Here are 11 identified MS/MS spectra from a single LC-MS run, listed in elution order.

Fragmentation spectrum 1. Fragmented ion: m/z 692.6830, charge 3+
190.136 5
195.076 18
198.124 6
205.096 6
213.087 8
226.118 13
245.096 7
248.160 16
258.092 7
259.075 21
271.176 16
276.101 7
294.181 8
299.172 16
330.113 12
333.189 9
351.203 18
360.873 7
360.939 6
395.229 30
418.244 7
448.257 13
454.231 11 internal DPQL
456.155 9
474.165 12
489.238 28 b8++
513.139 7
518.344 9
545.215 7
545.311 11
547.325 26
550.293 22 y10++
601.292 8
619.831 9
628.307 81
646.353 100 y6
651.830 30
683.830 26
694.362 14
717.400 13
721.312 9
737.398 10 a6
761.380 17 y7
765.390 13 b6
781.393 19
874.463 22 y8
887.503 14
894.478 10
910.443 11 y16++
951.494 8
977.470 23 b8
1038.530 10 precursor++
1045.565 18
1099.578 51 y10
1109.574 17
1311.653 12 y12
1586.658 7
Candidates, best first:
- KQLEEHPDPQLDPISSSR | 90%
Neutral mass: 2075.027 Da
Stretches of unproven order: K1-Q2, L3-H6, P7-D8, P9-Q10, P13-R18

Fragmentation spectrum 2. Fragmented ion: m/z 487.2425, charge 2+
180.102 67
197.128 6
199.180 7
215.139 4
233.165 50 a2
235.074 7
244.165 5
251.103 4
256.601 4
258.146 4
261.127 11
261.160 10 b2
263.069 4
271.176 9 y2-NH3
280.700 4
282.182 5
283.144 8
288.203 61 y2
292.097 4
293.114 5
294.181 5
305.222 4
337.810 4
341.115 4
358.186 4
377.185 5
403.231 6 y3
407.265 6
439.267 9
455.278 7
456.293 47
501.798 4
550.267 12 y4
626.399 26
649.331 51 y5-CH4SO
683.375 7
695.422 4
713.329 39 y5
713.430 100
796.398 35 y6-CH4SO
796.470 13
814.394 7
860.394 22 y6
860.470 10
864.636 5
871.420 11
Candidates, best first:
- IFYM(ox)DIR | 99%
Neutral mass: 972.470 Da
Stretches of unproven order: I6-R7
Further peaks fit a co-eluting peptide: IM(ox)SGIPALR [z=2] - 261.127 b2, 456.293 y4, 626.399 y6, 713.430 y7, 860.470 y8

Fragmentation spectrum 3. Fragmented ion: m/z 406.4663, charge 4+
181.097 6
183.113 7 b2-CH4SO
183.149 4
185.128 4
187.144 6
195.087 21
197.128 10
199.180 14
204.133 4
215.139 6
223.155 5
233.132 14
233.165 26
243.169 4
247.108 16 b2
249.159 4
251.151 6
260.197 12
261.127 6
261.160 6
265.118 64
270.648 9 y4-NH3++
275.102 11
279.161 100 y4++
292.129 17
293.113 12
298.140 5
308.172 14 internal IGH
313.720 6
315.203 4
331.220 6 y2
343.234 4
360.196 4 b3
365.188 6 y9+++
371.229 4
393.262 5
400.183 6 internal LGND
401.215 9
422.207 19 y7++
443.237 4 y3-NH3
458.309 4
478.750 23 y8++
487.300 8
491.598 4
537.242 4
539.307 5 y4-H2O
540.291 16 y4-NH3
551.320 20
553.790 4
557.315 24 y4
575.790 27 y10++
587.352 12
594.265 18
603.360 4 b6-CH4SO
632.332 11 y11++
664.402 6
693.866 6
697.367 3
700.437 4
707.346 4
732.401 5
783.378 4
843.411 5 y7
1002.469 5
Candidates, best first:
- VM(ox)LIGHLGNDPERR | 99%
Neutral mass: 1621.836 Da
Stretches of unproven order: V1-M2, G8-D10, P11-E12

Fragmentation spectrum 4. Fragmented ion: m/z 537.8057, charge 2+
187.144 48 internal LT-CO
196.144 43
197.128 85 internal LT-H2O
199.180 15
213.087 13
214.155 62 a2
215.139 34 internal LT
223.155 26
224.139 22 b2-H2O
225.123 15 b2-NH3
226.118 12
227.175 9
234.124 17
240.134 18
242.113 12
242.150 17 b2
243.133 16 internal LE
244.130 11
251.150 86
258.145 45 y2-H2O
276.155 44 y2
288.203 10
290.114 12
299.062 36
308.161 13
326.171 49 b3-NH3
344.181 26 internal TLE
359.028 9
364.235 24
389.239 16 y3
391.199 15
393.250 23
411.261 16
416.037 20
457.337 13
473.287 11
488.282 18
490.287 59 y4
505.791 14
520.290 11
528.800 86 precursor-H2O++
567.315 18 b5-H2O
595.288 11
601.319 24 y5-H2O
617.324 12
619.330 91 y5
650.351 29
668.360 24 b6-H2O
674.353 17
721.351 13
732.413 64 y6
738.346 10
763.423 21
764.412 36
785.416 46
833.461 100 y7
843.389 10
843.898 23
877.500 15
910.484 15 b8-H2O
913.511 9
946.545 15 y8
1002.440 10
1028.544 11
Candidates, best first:
- QLTLETIEK | 99%
Neutral mass: 1073.597 Da
Stretches of unproven order: E8-K9

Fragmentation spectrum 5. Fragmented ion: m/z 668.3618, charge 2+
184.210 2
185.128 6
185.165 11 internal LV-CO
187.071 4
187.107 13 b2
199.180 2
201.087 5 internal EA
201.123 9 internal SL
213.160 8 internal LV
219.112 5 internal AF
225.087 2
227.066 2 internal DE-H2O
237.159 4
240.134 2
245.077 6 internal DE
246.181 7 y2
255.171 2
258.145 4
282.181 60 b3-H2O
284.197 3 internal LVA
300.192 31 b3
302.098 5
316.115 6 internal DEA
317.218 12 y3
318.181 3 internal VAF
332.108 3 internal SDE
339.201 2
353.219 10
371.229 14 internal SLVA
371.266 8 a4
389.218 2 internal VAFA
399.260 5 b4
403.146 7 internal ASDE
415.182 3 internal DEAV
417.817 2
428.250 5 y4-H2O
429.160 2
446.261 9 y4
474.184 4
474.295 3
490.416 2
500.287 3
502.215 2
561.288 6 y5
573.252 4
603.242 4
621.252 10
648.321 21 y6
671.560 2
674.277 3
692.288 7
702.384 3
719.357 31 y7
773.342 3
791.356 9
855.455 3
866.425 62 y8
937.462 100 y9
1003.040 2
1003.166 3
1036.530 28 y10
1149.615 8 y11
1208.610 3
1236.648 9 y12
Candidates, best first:
- VSLVAFASDEAVK | 99%
Neutral mass: 1334.709 Da
Stretches of unproven order: V12-K13

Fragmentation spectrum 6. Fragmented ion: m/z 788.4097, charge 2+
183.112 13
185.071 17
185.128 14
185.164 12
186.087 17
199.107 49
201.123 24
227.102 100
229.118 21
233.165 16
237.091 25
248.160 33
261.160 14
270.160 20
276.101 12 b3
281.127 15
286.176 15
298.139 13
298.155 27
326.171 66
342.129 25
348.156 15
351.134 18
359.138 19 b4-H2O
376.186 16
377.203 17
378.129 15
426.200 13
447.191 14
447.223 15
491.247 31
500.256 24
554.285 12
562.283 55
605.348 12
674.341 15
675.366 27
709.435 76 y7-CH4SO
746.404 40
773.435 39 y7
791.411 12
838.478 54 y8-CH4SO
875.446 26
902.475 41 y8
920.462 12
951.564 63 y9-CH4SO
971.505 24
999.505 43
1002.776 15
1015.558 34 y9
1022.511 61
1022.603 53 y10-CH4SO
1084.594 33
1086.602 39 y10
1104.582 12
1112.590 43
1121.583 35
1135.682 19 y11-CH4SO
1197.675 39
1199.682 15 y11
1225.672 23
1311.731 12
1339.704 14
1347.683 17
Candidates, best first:
- SGMTLAIEPM(ox)IALGR | 90%
Neutral mass: 1574.805 Da
Stretches of unproven order: S1-M3, P9-R15
Further peaks fit a co-eluting peptide: LDPEVFEAIANETK [z=2] - 229.118 b2, 248.160 y2, 326.171 b3, 377.203 y3, 491.247 y4, 554.285 b5, 562.283 y5, 675.366 y6, 746.404 y7, 875.446 y8, 1022.511 y9, 1121.583 y10, 1347.683 y12

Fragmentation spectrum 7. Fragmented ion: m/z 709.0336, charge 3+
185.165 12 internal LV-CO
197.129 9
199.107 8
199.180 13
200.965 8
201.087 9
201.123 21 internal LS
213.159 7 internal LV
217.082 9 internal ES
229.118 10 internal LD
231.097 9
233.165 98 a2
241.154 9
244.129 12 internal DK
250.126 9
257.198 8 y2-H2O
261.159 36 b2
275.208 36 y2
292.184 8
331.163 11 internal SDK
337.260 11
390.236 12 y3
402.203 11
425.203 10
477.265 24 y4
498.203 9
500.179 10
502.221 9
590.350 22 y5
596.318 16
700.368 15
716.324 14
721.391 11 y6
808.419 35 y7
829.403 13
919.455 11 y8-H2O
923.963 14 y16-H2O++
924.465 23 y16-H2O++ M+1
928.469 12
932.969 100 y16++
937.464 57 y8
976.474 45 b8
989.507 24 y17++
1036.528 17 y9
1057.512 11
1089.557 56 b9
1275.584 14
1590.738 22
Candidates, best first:
- FLSLDRDELVESMLSDKK | 99%
Neutral mass: 2124.079 Da
Stretches of unproven order: S3-E8

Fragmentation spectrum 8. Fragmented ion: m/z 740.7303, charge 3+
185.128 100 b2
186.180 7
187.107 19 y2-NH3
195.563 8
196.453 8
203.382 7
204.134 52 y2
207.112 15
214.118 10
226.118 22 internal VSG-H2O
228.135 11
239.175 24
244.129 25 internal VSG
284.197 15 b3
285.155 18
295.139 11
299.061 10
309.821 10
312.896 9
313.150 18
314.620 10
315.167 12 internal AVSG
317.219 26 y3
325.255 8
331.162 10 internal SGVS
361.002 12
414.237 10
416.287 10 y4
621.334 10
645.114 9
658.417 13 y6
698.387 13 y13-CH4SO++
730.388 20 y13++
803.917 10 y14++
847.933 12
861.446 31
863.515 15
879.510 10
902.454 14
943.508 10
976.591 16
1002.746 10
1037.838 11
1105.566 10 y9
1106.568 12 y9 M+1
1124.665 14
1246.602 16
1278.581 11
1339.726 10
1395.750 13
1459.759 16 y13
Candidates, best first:
- IAVSGVSFGPSLYHM(ox)LEVLGK | 90%
Neutral mass: 2219.169 Da
Stretches of unproven order: I1-A2, S4-S7, G9-L12, Y13-M15, L16-E17, G20-K21

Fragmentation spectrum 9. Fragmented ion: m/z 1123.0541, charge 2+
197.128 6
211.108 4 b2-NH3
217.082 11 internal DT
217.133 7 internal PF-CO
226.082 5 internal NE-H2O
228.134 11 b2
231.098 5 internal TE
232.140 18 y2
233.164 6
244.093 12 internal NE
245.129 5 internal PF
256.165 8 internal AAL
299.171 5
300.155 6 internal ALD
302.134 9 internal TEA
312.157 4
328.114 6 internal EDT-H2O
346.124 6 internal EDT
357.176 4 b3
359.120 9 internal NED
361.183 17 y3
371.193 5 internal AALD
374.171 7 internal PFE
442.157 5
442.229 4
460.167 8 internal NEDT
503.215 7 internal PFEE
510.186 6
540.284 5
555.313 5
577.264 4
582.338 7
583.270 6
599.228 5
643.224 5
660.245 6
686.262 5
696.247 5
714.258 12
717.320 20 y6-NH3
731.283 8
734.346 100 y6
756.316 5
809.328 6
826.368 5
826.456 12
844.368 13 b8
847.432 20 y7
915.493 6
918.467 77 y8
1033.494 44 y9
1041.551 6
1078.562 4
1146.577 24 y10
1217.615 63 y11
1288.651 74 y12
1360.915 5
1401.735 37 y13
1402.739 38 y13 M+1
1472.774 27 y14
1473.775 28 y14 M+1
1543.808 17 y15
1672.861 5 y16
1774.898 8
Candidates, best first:
- INEDTEAALAALDALPFEEGR | 99%
Neutral mass: 2244.094 Da
Stretches of unproven order: I1-N2, D4-T5, P16-E18, G20-R21

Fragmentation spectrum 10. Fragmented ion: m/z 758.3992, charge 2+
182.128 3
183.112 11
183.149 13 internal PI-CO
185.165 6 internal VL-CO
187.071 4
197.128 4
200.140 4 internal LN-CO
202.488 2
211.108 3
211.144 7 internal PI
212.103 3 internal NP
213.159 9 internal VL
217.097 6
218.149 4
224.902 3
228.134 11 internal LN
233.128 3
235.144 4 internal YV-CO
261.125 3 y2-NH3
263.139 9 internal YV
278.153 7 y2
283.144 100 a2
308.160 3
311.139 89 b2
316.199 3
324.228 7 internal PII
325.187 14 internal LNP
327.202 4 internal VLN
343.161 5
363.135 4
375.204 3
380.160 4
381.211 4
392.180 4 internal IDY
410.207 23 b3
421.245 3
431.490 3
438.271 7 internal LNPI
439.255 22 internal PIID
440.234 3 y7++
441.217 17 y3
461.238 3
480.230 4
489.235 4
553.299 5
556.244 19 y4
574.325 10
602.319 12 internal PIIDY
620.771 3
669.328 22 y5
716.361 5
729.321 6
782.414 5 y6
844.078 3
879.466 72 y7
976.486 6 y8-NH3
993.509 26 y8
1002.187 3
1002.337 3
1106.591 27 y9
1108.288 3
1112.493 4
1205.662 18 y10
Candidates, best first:
- FYVLNPIIDYMK | 99%
Neutral mass: 1514.784 Da
Stretches of unproven order: F1-Y2, M11-K12

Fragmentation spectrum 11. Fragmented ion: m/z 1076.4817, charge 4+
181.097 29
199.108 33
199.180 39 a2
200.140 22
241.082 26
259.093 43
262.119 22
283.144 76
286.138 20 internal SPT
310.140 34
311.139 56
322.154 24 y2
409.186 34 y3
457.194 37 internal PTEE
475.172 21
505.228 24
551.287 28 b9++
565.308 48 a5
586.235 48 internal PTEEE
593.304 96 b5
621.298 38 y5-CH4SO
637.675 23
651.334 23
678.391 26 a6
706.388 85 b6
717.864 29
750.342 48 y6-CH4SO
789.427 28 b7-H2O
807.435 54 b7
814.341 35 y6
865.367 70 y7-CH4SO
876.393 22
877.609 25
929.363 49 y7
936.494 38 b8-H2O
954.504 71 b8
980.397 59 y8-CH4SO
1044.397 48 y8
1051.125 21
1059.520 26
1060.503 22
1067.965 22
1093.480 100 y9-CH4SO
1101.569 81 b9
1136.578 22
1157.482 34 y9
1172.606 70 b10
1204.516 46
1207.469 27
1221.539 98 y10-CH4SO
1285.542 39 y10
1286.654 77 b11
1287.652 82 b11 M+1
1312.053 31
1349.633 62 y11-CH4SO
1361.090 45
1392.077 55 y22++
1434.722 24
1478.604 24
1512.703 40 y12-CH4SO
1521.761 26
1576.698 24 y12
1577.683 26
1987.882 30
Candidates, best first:
- IINDHITFFANFSPTEEEFSEEEYKQLDDEFESM(ox)R | 90%
Neutral mass: 4301.898 Da
Stretches of unproven order: I1-H5, F12-S13, P14-E23, Y24-K25, E30-E32, M34-R35

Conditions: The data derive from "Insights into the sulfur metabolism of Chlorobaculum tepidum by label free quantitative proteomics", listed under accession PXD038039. The sample material stems from Chlorobaculum tepidum TLS. Label-free proteomics of the green sulfur bacterium Chlorobaculum tepidum at different metabolic states: sulfur production (10 h), start (20 h) and end (40 h) of sulfur consumption after incubation. Whole cell lysates and purified extracellular sulfur globules were analysed. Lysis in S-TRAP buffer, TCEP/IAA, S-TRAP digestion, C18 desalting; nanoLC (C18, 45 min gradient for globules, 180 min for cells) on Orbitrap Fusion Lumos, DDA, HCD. Sample details: material: whole cell lysate; time: 40 hours post incubation. Proteolysis: trypsin. Tandem mass spectra were obtained by HCD.